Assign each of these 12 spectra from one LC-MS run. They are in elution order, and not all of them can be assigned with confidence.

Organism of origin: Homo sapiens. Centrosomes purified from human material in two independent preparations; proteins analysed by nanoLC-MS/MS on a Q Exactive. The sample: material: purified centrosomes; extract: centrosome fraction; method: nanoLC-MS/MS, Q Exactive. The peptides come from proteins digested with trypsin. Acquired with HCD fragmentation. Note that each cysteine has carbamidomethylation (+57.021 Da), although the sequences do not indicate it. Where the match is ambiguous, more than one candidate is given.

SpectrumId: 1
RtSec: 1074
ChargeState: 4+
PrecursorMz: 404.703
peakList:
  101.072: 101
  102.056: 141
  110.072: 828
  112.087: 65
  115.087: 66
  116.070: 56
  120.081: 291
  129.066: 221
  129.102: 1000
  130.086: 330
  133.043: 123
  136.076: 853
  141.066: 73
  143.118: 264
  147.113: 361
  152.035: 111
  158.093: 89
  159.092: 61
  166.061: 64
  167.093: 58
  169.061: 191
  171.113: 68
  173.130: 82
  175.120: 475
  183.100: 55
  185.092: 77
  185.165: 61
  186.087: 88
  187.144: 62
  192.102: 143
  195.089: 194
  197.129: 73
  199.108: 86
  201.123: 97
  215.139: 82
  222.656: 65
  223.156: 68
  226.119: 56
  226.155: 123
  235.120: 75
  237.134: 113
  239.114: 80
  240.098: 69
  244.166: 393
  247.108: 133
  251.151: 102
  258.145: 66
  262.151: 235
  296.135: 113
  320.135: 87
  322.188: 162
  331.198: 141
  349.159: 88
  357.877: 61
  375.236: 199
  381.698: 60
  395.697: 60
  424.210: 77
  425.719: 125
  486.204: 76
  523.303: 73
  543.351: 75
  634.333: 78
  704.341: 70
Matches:
* GQYTGHEYHVLSPK: 90%
Modified residues: none
Chemical formula: C73H106N20O22
Stretches of unproven order: G1-Q2, Y3-H9, V10-L11
Fragment annotation: 147.113 [y_1], 244.166 [y_2], 331.198 [y_3], 543.351 [y_5], 186.087 [b_2], 129.102 [y_1-H2O], 130.086 [y_1-NH3], 226.155 [y_2-H2O], 169.061 [b_2-NH3], 158.093 [a_2], 296.135 [internal-TGH], 101.072 [immonium Q], 102.056 [immonium E], 110.072 [immonium H], 136.076 [immonium Y]

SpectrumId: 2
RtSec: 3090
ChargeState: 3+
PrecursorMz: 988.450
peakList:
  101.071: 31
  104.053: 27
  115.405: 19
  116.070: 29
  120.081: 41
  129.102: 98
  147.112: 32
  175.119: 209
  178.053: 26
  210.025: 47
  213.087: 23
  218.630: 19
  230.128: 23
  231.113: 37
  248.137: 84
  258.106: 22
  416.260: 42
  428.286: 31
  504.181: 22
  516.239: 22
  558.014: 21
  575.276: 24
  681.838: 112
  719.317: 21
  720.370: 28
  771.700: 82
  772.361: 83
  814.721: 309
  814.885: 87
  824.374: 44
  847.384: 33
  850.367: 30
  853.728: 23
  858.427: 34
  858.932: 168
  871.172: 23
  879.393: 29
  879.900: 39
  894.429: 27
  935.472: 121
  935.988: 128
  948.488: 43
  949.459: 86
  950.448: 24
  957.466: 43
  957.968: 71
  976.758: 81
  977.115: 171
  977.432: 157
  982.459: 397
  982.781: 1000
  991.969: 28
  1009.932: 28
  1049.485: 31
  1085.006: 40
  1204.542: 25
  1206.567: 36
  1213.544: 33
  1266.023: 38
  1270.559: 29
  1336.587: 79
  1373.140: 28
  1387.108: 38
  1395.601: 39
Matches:
* QFMDEQAAEREHEREEFQQEIQR: 90%
Modified residues: none
Chemical formula: C123H187N39O45S
Stretches of unproven order: Q1-E9, R10-E11, H12-E13, F17-E20, I21-Q22
Fragment annotation: 175.119 [y_1], 416.260 [y_3], 948.488 [y_7], 1206.567 [y_9], 681.838 [y_10^2], 814.885 [y_12^2], 957.466 [y_14^2], 879.393 [b_14^2], 1270.559 [y_20-NH3^2], 504.181 [b_4-H2O], 1266.023 [b_20-NH3^2], 101.071 [a_1], 248.137 [a_2], 982.459 [precursor-H2O^3], 982.781 [precursor-NH3^3], 258.106 [internal-EQ], 104.053 [immonium M], 120.081 [immonium F], 879.900 [b_14^2 iso1], 957.968 [y_14^2 iso1]

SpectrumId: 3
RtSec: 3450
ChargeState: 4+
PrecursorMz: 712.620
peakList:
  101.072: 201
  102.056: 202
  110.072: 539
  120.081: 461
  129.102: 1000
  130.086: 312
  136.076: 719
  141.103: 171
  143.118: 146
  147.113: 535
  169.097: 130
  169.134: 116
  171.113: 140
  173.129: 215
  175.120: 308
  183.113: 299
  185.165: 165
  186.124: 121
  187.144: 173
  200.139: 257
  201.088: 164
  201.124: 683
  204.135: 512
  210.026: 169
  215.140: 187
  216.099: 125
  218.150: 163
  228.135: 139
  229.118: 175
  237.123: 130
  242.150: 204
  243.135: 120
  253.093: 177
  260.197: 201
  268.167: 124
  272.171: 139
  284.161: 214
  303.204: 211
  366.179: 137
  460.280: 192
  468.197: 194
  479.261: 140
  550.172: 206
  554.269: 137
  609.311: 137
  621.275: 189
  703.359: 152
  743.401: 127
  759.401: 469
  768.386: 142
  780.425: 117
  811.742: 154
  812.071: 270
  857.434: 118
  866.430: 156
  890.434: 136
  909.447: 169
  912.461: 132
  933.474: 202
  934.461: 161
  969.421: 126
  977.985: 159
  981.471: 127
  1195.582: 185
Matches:
* ISTIHDILHSQGNNSEVRETAIEVGK: 90%
Modified residues: none
Chemical formula: C120H199N37O43
Stretches of unproven order: I1-S2, T3-I4, H5-I7, S10-A21, I22-E23
Fragment annotation: 147.113 [y_1], 204.135 [y_2], 303.204 [y_3], 909.447 [y_17^2], 977.985 [y_18^2], 811.742 [y_22^3], 201.124 [b_2], 780.425 [b_7], 768.386 [b_21^3], 129.102 [y_1-H2O], 130.086 [y_1-NH3], 186.124 [y_2-H2O], 183.113 [b_2-H2O], 284.161 [b_3-H2O], 173.129 [a_2], 366.179 [internal-IHD], 479.261 [internal-IHDI], 101.072 [immonium Q], 102.056 [immonium E], 110.072 [immonium H], 812.071 [y_22^3 iso1]

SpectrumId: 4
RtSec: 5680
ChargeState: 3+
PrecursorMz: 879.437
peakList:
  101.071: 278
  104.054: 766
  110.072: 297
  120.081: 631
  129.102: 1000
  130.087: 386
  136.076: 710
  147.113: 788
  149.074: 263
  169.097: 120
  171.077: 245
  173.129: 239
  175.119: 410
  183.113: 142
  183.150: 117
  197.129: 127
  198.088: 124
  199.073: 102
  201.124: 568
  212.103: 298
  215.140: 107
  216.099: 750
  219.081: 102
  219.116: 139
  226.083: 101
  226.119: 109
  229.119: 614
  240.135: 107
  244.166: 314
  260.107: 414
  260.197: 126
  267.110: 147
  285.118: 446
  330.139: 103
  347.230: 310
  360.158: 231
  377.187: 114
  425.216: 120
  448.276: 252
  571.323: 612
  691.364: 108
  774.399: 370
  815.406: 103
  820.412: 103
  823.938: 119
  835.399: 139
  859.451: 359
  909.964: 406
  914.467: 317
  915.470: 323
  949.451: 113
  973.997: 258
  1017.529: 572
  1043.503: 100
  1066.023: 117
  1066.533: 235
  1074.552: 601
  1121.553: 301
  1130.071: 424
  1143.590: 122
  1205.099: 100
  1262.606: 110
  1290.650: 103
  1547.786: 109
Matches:
* LDMQNSQTAVSLRELEEENTSLK isolated at M+1: 90%
Modified residues: none
Chemical formula: C108H183N31O43S
Stretches of unproven order: L1-D2, S11-L15, E18-N19
Fragment annotation: 147.113 [y_1], 260.197 [y_2], 347.230 [y_3], 448.276 [y_4], 691.364 [y_6], 820.412 [y_7], 949.451 [y_8], 1547.786 [y_13], 774.399 [y_13^2], 823.938 [y_14^2], 859.451 [y_15^2], 909.964 [y_16^2], 973.997 [y_17^2], 1017.529 [y_18^2], 1074.552 [y_19^2], 229.119 [b_2], 360.158 [b_3], 129.102 [y_1-H2O], 130.087 [y_1-NH3], 1066.023 [y_19-NH3^2], 1130.071 [y_20-NH3^2], 201.124 [a_2], 198.088 [internal-SQ-H2O], 216.099 [internal-SQ], 260.107 [internal-MQ], 330.139 [internal-QNS], 101.071 [immonium Q], 104.054 [immonium M], 1066.533 [y_19-NH3^2 iso1]

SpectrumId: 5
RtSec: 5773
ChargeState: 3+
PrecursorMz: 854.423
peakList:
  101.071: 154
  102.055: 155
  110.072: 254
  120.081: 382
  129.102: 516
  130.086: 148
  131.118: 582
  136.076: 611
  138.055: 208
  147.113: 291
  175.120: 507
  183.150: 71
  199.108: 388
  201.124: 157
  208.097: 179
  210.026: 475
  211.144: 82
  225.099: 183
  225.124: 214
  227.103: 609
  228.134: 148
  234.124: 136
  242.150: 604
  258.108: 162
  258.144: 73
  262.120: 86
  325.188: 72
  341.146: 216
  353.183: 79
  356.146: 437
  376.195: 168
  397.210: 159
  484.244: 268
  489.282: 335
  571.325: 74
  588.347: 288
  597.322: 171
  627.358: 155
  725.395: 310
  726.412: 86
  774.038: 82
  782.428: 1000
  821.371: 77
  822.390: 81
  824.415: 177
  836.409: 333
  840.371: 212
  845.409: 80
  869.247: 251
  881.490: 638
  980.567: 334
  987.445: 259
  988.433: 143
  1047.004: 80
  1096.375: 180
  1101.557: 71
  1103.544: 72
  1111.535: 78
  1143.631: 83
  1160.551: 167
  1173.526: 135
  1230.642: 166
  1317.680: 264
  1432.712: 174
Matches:
* LQPEESTETLDSSYVVGHVLNSR isolated at M+1: 90%
Modified residues: none
Chemical formula: C109H174N30O41
Stretches of unproven order: L1-Q2, E5-L10, G17-H18, N21-S22
Fragment annotation: 175.120 [y_1], 376.195 [y_3], 489.282 [y_4], 588.347 [y_5], 782.428 [y_7], 881.490 [y_8], 980.567 [y_9], 1143.631 [y_10], 1317.680 [y_12], 1432.712 [y_13], 1047.004 [y_19^2], 1111.535 [y_20^2], 242.150 [b_2], 571.325 [y_5-NH3], 225.124 [b_2-NH3], 199.108 [internal-PE-CO], 227.103 [internal-PE], 228.134 [internal-LN], 356.146 [internal-PEE], 101.071 [immonium Q], 102.055 [immonium E], 110.072 [immonium H], 136.076 [immonium Y]

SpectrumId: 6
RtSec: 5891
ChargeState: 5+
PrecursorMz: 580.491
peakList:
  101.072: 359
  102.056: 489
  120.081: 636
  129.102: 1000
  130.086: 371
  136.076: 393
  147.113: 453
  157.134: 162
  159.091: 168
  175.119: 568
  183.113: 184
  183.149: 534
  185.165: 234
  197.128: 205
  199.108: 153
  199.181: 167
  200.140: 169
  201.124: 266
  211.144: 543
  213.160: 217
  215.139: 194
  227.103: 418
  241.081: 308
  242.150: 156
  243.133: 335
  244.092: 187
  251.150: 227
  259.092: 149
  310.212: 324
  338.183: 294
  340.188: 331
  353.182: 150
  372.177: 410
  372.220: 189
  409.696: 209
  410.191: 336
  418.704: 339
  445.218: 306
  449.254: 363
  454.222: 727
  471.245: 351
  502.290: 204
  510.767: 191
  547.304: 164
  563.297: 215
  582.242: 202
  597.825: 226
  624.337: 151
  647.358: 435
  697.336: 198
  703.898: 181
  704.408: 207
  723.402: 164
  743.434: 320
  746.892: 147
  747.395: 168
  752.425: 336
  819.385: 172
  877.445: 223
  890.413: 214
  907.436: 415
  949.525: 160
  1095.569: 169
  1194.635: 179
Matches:
* QHRDDLAALQEESSSLLQDKMDLQK: 90%
Modified residues: none
Chemical formula: C120H200N36O45S
Stretches of unproven order: Q1-A7, Q10-E12, S13-Q18, D19-Q24
Fragment annotation: 147.113 [y_1], 877.445 [y_7], 746.892 [y_13^2], 418.704 [b_7^2], 907.436 [b_8], 454.222 [b_8^2], 510.767 [b_9^2], 129.102 [y_1-H2O], 130.086 [y_1-NH3], 409.696 [b_7-H2O^2], 410.191 [b_7-NH3^2], 890.413 [b_8-NH3], 445.218 [b_8-H2O^2], 101.072 [a_1], 102.056 [immonium E], 747.395 [y_13^2 iso1]

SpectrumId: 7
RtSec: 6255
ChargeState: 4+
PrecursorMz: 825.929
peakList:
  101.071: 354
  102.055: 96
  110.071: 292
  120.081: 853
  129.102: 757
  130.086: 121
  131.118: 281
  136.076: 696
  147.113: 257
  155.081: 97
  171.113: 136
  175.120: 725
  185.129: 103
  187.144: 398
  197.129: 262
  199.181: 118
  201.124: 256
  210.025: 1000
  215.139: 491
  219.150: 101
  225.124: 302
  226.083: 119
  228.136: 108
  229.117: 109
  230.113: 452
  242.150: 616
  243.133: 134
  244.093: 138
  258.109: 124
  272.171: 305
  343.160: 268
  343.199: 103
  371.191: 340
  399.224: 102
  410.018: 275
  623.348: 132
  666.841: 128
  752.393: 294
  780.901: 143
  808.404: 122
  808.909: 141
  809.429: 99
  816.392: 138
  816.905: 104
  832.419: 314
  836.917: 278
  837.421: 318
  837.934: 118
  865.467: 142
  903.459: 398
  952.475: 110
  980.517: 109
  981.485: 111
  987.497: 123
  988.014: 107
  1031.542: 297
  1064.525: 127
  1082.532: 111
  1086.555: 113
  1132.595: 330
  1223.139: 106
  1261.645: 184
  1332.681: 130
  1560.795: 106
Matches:
* IQELQNEKETLATQLDLAETKAESEQLAR isolated at M+1: 65%
* IQELQN(+0.98)EKETLATQLDLAETKAESEQLAR: 10%
* IQELQNEKETLATQ(+0.98)LDLAETKAESEQLAR: 5%
* IQELQ(+0.98)NEKETLATQLDLAETKAESEQLAR: 5%
Fragment annotation (top candidate): 175.120 [y_1], 832.419 [y_7], 903.459 [y_8], 1031.542 [y_9], 1132.595 [y_10], 1261.645 [y_11], 1332.681 [y_12], 666.841 [y_12^2], 1560.795 [y_14], 780.901 [y_14^2], 987.497 [y_18^2], 1223.139 [y_22^2], 242.150 [b_2], 371.191 [b_3], 225.124 [b_2-NH3], 837.421 [b_7-H2O], 343.199 [a_3], 101.071 [immonium Q], 102.055 [immonium E]

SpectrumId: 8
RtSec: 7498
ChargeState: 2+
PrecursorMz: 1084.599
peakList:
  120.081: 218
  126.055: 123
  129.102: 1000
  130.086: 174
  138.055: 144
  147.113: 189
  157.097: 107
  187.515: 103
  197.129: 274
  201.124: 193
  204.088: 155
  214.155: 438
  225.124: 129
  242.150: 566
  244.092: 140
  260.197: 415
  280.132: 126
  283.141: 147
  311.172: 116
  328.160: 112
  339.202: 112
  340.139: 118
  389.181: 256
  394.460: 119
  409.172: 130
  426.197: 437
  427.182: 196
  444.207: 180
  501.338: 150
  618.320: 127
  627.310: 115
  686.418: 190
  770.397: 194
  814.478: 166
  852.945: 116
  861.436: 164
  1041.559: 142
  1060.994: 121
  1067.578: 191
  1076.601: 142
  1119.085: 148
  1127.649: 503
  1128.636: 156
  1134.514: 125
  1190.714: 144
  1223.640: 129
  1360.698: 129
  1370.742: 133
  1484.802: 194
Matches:
* QISDLKNEIAELQGQAAVLK: 90%
Modified residues: none
Chemical formula: C94H162N26O32
Stretches of unproven order: Q1-I2, S3-D4, L5-I9, A10-L12, A16-V18
Fragment annotation: 147.113 [y_1], 260.197 [y_2], 501.338 [y_5], 686.418 [y_7], 814.478 [y_8], 1127.649 [y_11], 242.150 [b_2], 444.207 [b_4], 1041.559 [b_9], 770.397 [b_14^2], 129.102 [y_1-H2O], 130.086 [y_1-NH3], 225.124 [b_2-NH3], 311.172 [b_3-H2O], 426.197 [b_4-H2O], 427.182 [b_4-NH3], 1223.640 [b_11-H2O], 861.436 [b_16-NH3^2], 214.155 [a_2], 201.124 [internal-IS], 244.092 [internal-NE], 328.160 [internal-GQAA]

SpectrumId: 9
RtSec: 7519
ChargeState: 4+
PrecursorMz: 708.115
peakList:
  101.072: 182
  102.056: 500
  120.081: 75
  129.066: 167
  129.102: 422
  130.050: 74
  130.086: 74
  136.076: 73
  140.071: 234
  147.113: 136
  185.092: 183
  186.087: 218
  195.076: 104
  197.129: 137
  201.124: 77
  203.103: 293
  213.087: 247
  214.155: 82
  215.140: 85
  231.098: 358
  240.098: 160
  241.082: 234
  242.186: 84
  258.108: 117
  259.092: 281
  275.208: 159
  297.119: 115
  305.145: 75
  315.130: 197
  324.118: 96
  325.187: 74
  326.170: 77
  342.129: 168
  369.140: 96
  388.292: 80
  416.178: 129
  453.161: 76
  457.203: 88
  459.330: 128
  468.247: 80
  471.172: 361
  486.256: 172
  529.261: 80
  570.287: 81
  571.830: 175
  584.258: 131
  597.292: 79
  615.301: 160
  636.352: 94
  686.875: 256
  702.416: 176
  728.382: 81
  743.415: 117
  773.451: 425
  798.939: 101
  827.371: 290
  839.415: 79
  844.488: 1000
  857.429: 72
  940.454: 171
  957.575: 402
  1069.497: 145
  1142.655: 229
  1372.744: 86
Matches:
* ETEEIKDLEEQLTEGQIAANEALKK: 99%
Modified residues: none
Chemical formula: C120H201N31O47
Stretches of unproven order: E1-T2, E3-Q11, G15-Q16, N20-E21
Fragment annotation: 147.113 [y_1], 275.208 [y_2], 388.292 [y_3], 459.330 [y_4], 702.416 [y_6], 773.451 [y_7], 844.488 [y_8], 957.575 [y_9], 1142.655 [y_11], 571.830 [y_11^2], 636.352 [y_12^2], 1372.744 [y_13], 686.875 [y_13^2], 743.415 [y_14^2], 231.098 [b_2], 129.102 [y_1-H2O], 130.086 [y_1-NH3], 798.939 [y_15-NH3^2], 213.087 [b_2-H2O], 342.129 [b_3-H2O], 471.172 [b_4-H2O], 584.258 [b_5-H2O], 827.371 [b_7-H2O], 940.454 [b_8-H2O], 1069.497 [b_9-H2O], 102.056 [a_1], 203.103 [a_2], 186.087 [internal-GQ], 197.129 [internal-LT-H2O], 215.140 [internal-LT], 240.098 [internal-EQ-H2O], 241.082 [internal-EE-H2O], 242.186 [internal-IK], 258.108 [internal-EQ], 259.092 [internal-EE], 297.119 [internal-EGQ-H2O], 315.130 [internal-EGQ], 416.178 [internal-TEGQ], 486.256 [internal-EIKD], 101.072 [immonium Q]

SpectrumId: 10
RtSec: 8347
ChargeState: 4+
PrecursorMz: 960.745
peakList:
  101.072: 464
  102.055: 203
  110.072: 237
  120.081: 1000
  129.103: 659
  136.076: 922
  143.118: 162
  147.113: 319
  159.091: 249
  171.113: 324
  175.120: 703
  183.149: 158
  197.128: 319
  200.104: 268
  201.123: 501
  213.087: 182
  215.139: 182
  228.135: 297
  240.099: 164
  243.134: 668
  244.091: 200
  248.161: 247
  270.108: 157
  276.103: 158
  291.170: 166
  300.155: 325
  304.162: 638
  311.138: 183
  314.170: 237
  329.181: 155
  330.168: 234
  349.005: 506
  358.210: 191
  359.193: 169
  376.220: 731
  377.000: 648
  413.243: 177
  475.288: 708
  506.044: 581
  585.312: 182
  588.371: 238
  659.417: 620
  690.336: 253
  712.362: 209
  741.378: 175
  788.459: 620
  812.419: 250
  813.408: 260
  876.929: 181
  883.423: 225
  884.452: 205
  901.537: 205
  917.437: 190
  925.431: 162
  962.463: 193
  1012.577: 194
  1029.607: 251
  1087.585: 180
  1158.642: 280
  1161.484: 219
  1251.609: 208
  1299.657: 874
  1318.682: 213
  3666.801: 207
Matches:
* VAELEAQAASEVTPTGEKEGLGQGQSLEQLEALVQTK isolated at M+1: 90%
Modified residues: none
Chemical formula: C163H272N44O62
Stretches of unproven order: V1-A2, E5-Q7, A9-T13, P14-L27
Fragment annotation: 147.113 [y_1], 248.161 [y_2], 376.220 [y_3], 475.288 [y_4], 588.371 [y_5], 659.417 [y_6], 788.459 [y_7], 901.537 [y_8], 1029.607 [y_9], 1158.642 [y_10], 171.113 [b_2], 300.155 [b_3], 413.243 [b_4], 741.378 [b_7], 812.419 [b_8], 1299.657 [b_13], 129.103 [y_1-H2O], 358.210 [y_3-H2O], 359.193 [y_3-NH3], 1012.577 [y_9-NH3], 962.463 [b_19-NH3^2], 143.118 [a_2], 228.135 [internal-GLG], 314.170 [internal-AEL], 329.181 [internal-QSL], 330.168 [internal-EVT], 101.072 [immonium Q], 102.055 [immonium E]

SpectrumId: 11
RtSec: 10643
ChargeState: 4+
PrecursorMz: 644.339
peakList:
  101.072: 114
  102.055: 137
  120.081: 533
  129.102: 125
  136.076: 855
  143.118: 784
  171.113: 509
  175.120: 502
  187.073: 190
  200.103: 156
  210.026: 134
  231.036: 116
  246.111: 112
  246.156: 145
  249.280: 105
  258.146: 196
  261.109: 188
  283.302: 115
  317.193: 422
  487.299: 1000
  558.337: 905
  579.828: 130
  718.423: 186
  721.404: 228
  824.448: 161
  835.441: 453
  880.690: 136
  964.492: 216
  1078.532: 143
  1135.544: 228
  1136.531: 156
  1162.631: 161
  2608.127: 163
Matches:
* AVSSAIAQLLGEVAQGNENYAGIAAR isolated at M+1: 90%
Modified residues: none
Chemical formula: C110H181N33O38
Stretches of unproven order: A1-V2, S4-Q15, G22-I23
Fragment annotation: 175.120 [y_1], 246.156 [y_2], 317.193 [y_3], 487.299 [y_5], 558.337 [y_6], 721.404 [y_7], 835.441 [y_8], 964.492 [y_9], 1078.532 [y_10], 1135.544 [y_11], 171.113 [b_2], 258.146 [b_3], 824.448 [b_9-NH3], 143.118 [a_2], 187.073 [internal-GE], 200.103 [internal-AQ], 246.111 [internal-SSA], 101.072 [immonium Q], 102.055 [immonium E], 136.076 [immonium Y]

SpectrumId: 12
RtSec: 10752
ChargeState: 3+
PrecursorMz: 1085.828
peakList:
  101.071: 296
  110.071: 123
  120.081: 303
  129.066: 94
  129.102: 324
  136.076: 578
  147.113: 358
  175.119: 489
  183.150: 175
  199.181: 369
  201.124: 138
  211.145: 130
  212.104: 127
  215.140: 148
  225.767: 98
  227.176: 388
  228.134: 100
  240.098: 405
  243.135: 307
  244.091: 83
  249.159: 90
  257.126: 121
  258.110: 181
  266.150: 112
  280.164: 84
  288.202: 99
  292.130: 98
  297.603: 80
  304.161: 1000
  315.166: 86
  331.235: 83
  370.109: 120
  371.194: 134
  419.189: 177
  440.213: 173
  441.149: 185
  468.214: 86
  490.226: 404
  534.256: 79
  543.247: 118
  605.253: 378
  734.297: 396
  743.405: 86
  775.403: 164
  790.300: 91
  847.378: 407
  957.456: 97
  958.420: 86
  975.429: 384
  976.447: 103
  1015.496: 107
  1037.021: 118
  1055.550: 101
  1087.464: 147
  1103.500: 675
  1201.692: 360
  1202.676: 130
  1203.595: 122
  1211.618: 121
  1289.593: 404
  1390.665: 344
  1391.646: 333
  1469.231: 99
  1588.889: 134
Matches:
* ESSNNEQDNSLLEQYLTSVQQLEDADER isolated at M+1: 85%
Modified residues: none
Chemical formula: C132H208N38O58
Stretches of unproven order: E1-L16, S18-V19
Fragment annotation: 175.119 [y_1], 304.161 [y_2], 419.189 [y_3], 490.226 [y_4], 605.253 [y_5], 734.297 [y_6], 847.378 [y_7], 975.429 [y_8], 1103.500 [y_9], 1289.593 [y_11], 1390.665 [y_12], 958.420 [y_8-NH3], 543.247 [y_9-H2O^2], 199.181 [internal-LL-CO], 201.124 [internal-SL], 215.140 [internal-LT], 227.176 [internal-LL], 228.134 [internal-VQ], 240.098 [internal-EQ-H2O], 243.135 [internal-LE], 244.091 [internal-NE], 257.126 [internal-QQ], 258.110 [internal-EQ], 292.130 [internal-QY], 315.166 [internal-NSL], 371.194 [internal-LEQ], 534.256 [internal-LEQY], 101.071 [immonium Q], 136.076 [immonium Y]